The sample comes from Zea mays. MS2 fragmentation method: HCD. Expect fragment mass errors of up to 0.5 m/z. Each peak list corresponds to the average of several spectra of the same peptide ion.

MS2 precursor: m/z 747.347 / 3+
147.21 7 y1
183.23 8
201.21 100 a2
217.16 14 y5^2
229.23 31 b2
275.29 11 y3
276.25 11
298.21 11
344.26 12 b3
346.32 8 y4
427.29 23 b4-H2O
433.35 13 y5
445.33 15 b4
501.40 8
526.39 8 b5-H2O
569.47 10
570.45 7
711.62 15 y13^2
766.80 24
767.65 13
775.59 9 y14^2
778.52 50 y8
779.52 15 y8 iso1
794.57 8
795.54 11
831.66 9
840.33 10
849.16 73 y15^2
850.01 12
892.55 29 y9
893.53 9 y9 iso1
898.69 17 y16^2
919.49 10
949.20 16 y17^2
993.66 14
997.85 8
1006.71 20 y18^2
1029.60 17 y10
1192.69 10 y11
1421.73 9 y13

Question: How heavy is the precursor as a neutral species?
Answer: The value is 2239.019 Da, the product of (m/z − 1.00728) and 3.

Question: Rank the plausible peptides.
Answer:
1. DLDTVFQNDYHNPTFSAGAK | 99%